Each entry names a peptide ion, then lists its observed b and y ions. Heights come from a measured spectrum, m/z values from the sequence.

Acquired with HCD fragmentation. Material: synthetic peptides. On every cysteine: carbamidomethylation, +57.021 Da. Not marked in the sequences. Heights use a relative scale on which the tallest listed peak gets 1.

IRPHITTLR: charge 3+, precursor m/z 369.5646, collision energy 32
175.12  0.24 [y1], 195.13  0.01 [y3²⁺], 252.66  0.25 [b4²⁺], 270.19  0.14 [b2], 288.20  0.07 [y2], 302.19  0.01 [y5²⁺]
309.20  0.02 [b5²⁺], 359.72  0.02 [b6²⁺], 367.25  0.01 [b3], 370.72  0.04 [y6²⁺], 389.25  0.25 [y3], 410.25  0.02 [b7²⁺]
466.79  0.01 [b8²⁺], 490.30  0.96 [y4], 497.30  0.06 [y8²⁺], 504.30  1.00 [b4], 603.38  0.18 [y5], 617.39  0.01 [b5]
740.44  0.01 [y6], 819.48  0.01 [b7], 837.49  0.01 [y7]

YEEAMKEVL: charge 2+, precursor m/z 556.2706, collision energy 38
132.10  0.73 [y1], 231.17  0.18 [y2], 293.11  1.00 [b2], 422.16  0.29 [b3], 488.31  0.30 [y4], 493.19  0.24 [b4]
619.35  0.12 [y5], 881.37  0.30 [b7]

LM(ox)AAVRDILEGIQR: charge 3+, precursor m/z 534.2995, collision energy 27
175.12  0.02 [y1], 261.13  0.12 [b2], 301.67  0.01 [y5²⁺], 303.18  0.01 [y2], 329.69  0.01 [b6²⁺], 332.16  0.02 [b3]
358.21  0.01 [y6²⁺], 387.20  0.03 [b7²⁺], 403.20  0.01 [b4], 416.26  0.01 [y3], 443.74  0.04 [b8²⁺], 473.28  0.09 [y4]
500.29  0.02 [b9²⁺], 550.31  0.03 [y9²⁺], 564.81  0.01 [b10²⁺], 599.85  0.05 [y10²⁺], 602.33  0.10 [y5], 635.37  0.15 [y11²⁺]
649.86  0.01 [b12²⁺], 658.37  0.01 [b6], 670.89  1.00 [y12²⁺], 715.41  0.05 [y6], 744.40  0.28 [y13²⁺], 773.40  0.02 [b7]
828.49  0.01 [y7], 886.48  0.03 [b8], 943.52  0.01 [y8], 999.57  0.01 [b9], 1185.63  0.01 [b11]

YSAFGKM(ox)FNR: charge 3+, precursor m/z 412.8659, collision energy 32
175.12  0.51 [y1], 251.10  0.24 [b2], 289.16  0.21 [y2], 322.14  0.04 [b3], 356.18  0.31 [y5²⁺], 384.69  0.88 [y6²⁺]
401.18  0.02 [b7²⁺], 436.23  0.77 [y3], 458.23  1.00 [y7²⁺], 493.75  0.37 [y8²⁺], 537.26  0.38 [y9²⁺], 583.27  0.80 [y4]
711.36  0.20 [y5], 768.38  0.79 [y6], 915.45  0.20 [y7]

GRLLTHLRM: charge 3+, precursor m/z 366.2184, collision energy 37
150.06  0.06 [y1], 214.13  0.92 [b2], 271.18  0.06 [b5²⁺], 278.65  0.25 [y4²⁺], 306.16  0.26 [y2], 327.21  0.65 [b3]
339.71  0.05 [b6²⁺], 419.24  1.00 [y3], 440.30  0.40 [b4], 541.35  0.23 [b5], 556.30  0.48 [y4], 657.35  0.16 [y5]
678.40  0.04 [b6]

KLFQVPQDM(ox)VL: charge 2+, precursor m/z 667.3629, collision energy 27
132.10  0.03 [y1], 231.17  0.13 [y2], 242.19  0.03 [b2], 378.21  0.03 [y3], 421.25  0.01 [b7²⁺], 478.76  0.19 [b8²⁺]
493.23  0.03 [y4], 517.31  0.08 [b4], 552.28  0.38 [b9²⁺], 601.82  0.11 [b10²⁺], 616.38  1.00 [b5], 621.29  0.01 [y5]
713.43  0.02 [b6], 718.34  0.91 [y6], 817.41  0.09 [y7], 841.49  0.10 [b7], 945.47  0.01 [y8], 956.52  0.15 [b8]
1092.54  0.01 [y9], 1103.56  0.34 [b9], 1202.62  0.05 [b10]

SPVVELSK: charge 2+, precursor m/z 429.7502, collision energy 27
147.11  0.08 [y1], 185.09  0.25 [b2], 234.14  0.09 [y2], 284.16  0.11 [b3], 337.71  0.03 [y6²⁺], 347.23  0.09 [y3]
383.23  0.03 [b4], 386.23  1.00 [y7²⁺], 476.27  0.18 [y4], 512.27  0.03 [b5], 575.34  0.59 [y5], 625.36  0.02 [b6]
674.41  0.61 [y6], 771.46  0.08 [y7]

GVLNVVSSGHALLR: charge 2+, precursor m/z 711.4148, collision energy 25
157.10  0.05 [b2], 175.12  0.08 [y1], 270.18  0.09 [b3], 288.20  0.05 [y2], 384.22  0.16 [b4], 401.29  0.05 [y3]
420.74  0.01 [y8²⁺], 470.27  0.05 [y9²⁺], 472.32  0.06 [y4], 483.29  0.29 [b5], 519.81  0.05 [y10²⁺], 576.83  0.31 [y11²⁺]
582.36  0.10 [b6], 609.38  0.07 [y5], 624.36  0.02 [b13²⁺], 633.37  0.51 [y12²⁺], 666.40  0.17 [y6], 669.39  0.03 [b7]
682.90  0.02 [y13²⁺], 753.44  0.20 [y7], 756.43  0.02 [b8], 813.45  0.01 [b9], 840.47  0.77 [y8], 939.54  1.00 [y9]
950.51  0.04 [b10], 1021.54  0.04 [b11], 1038.61  0.21 [y10], 1134.63  0.04 [b12], 1152.65  0.19 [y11], 1247.71  0.06 [b13]
1265.73  0.04 [y12]

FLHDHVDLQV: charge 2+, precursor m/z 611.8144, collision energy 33
118.09  0.10 [y1], 246.14  0.12 [y2], 261.16  0.10 [b2], 325.66  0.04 [b5²⁺], 375.19  0.06 [b6²⁺], 398.22  0.14 [b3]
432.70  1.00 [b7²⁺], 489.25  0.24 [b8²⁺], 513.25  0.10 [b4], 553.27  0.10 [b9²⁺], 650.30  0.29 [b5], 749.37  0.24 [b6]
864.40  0.85 [b7], 962.47  0.08 [y8], 977.48  0.39 [b8], 1105.54  0.05 [b9]

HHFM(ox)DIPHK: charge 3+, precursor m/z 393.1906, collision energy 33
138.07  0.08 [b2²⁺], 147.11  0.39 [y1], 191.12  0.04 [y3²⁺], 211.60  0.09 [b3²⁺], 275.13  0.83 [b2], 284.17  0.39 [y2]
285.12  0.18 [b4²⁺], 342.63  0.62 [b5²⁺], 381.22  1.00 [y3], 422.19  0.27 [b3], 494.31  0.06 [y4], 520.75  0.05 [y8²⁺]
569.23  0.06 [b4], 609.34  0.13 [y5], 684.26  0.44 [b5], 797.34  0.13 [b6]

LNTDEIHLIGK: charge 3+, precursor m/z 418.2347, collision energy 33
147.11  0.44 [y1], 204.13  1.00 [y2], 228.13  0.48 [b2], 284.18  0.15 [y5²⁺], 317.22  0.47 [y3], 340.73  0.16 [y6²⁺]
405.25  0.11 [y7²⁺], 430.30  0.47 [y4], 462.76  0.25 [y8²⁺], 513.28  0.35 [y9²⁺], 567.36  0.54 [y5], 570.31  0.13 [y10²⁺]
680.45  0.29 [y6], 809.49  0.26 [y7], 924.51  0.30 [y8], 936.48  0.06 [b8]

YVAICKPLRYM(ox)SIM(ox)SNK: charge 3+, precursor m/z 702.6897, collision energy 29
147.11  0.08 [y1], 261.16  0.04 [y2], 263.14  0.48 [b2], 334.18  0.41 [b3], 348.19  0.05 [y3], 447.26  0.04 [b4]
495.22  0.04 [y4], 581.27  0.02 [y9²⁺], 607.29  0.02 [b5], 637.82  0.02 [y10²⁺], 686.34  0.28 [y11²⁺], 695.34  0.02 [y6]
750.39  0.14 [y12²⁺], 806.42  0.03 [b13²⁺], 830.40  0.57 [y13²⁺], 879.94  0.02 [b14²⁺], 886.95  0.27 [y14²⁺], 922.46  1.00 [y15²⁺]
923.46  0.07 [b15²⁺], 972.00  0.05 [y16²⁺], 980.48  0.02 [b16²⁺], 1371.68  0.02 [y11]

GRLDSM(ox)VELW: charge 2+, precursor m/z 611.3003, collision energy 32
205.10  0.68 [y1], 214.13  0.02 [b2], 318.18  0.29 [y2], 338.66  0.12 [b6²⁺], 388.19  0.08 [b7²⁺], 442.24  0.09 [b4]
452.71  0.05 [b8²⁺], 529.27  0.05 [b5], 676.31  0.40 [b6], 775.38  0.31 [b7], 904.42  1.00 [b8], 1017.50  0.39 [b9]